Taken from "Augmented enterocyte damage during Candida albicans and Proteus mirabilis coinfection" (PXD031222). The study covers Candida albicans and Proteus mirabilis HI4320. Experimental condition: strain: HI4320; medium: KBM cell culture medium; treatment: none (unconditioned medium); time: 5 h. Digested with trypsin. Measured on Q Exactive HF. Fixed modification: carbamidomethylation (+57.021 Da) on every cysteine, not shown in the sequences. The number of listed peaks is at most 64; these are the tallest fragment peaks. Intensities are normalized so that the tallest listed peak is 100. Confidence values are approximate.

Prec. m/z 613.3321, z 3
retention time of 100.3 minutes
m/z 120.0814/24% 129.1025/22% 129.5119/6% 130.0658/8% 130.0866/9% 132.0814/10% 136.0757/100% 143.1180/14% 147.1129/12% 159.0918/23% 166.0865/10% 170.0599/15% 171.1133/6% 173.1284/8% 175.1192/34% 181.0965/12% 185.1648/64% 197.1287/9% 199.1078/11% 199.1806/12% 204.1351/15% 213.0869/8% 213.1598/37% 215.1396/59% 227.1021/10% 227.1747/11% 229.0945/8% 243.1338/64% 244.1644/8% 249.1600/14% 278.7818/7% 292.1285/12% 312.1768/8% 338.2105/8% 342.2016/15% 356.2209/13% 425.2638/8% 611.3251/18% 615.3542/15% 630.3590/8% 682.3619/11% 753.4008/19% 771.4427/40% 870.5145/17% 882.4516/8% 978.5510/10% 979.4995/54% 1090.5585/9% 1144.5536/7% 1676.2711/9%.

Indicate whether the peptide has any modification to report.
No, nothing to report.

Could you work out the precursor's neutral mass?
Applying (m/z − 1.00728) × 3 yields 1836.974 Da.

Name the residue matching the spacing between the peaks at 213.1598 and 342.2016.
With a residue mass of 129.0426, glutamate (E) matches the gap of 129.0418.

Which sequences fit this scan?
VLEILYQPEAAGELHR
Match probability: 99%

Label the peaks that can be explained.
175.1192 is y1; 312.1768 is y2; 425.2638 is y3; 611.3251 is y5; 682.3619 is y6; 753.4008 is y7; 882.4516 is y8; 979.4995 is y9; 213.1598 is b2; 342.2016 is b3; 185.1648 is a2; 199.1078 is int(PE-28); 199.1806 is int(IL-28); 215.1396 is int(LE-28); 227.1021 is int(PE); 227.1747 is int(IL); 243.1338 is int(LE); 292.1285 is int(YQ); 338.2105 is int(LEI-18); 356.2209 is int(LEI); 136.0757 is imm. Y

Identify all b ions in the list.
b2 and b3.

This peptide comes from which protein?
Regulator of nucleoside diphosphate kinase (rnk, B4EX42, Proteus mirabilis), residues 121 to 136.

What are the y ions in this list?
y1, y2, y3, y5, y6, y7, y8 and y9.